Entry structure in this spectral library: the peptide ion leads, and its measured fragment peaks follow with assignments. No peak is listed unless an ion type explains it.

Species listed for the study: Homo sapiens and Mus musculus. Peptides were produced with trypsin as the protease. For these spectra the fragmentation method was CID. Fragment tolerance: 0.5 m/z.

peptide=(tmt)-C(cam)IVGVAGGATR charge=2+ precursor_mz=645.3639
316.19	14	y7(2+)
362.26	23	a1
390.13	63	b1
475.22	30	a2
503.21	53	b2
504.33	16	b2+i
532.19	38	y6
602.18	52	b3
603.37	19	b3+i
636.21	100	prec-H2O(2+)
659.36	27	b4
688.17	82	y8
689.15	25	y8+i
758.28	48	b5
787.28	61	y9
788.45	20	y9+i
829.24	28	b6
900.57	54	y10
1014.48	18	b9
1115.56	16	b10
How sure: 99%

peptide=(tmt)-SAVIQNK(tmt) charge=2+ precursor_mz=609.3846
317.21	26	b1
376.14	42	y1
377.22	9	y1+i
388.11	58	b2
389.26	10	b2+i
459.27	20	a3
487.09	100	b3
488.17	30	b3+i
490.22	66	y2
618.23	65	y3
731.33	98	y4
732.42	22	y4+i
830.32	36	y5
831.28	9	y5+i
842.46	13	b6
901.46	36	y6
902.60	14	y6+i
How sure: 99%

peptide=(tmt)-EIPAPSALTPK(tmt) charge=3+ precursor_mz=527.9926
376.19	3	y1
439.02	3	b7-H2O(2+)
448.28	4	b7(2+)
473.20	36	y2
474.23	6	y2+i
504.82	26	b8(2+)
522.03	79	prec-H2O(3+)
541.38	2	a3
555.33	100	b9(2+)
574.22	9	y3
575.41	2	y3+i
640.18	2	b4
895.37	2	b7
How sure: 99%

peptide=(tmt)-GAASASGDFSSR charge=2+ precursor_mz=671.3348
330.23	6	a2
358.17	9	b2
401.14	4	a3
429.18	9	b3
496.08	81	y4
497.09	23	y4+i
516.25	9	b4
587.22	9	b5
588.32	3	b5+i
650.22	8	y6-H2O
662.59	42	prec-H2O(2+)
738.22	5	y7-NH3
826.30	3	y8
846.52	100	b8
913.38	9	y9
1149.49	4	b11-H2O
How sure: 99%

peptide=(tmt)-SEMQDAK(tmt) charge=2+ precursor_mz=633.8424
317.25	4	b1
376.27	10	y1
418.19	2	a2
428.19	8	b2-H2O
446.08	23	b2
447.16	92	y2
448.15	19	y2+i
562.30	6	y3
577.23	8	b3
624.98	75	prec-H2O(2+)
690.23	7	y4
820.26	100	b5
821.34	26	y5
822.49	8	y5+i
891.40	6	b6
892.44	2	b6+i
950.49	5	y6
How sure: 99%

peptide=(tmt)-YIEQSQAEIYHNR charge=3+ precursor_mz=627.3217
525.25	100	b7(2+)
621.37	84	prec-H2O(3+)
635.15	78	b3
702.23	69	y5
703.28	25	y5+i
763.27	47	b4
764.23	21	b4+i
831.25	53	y6
832.20	29	y6+i
902.48	74	y7
How sure: 99%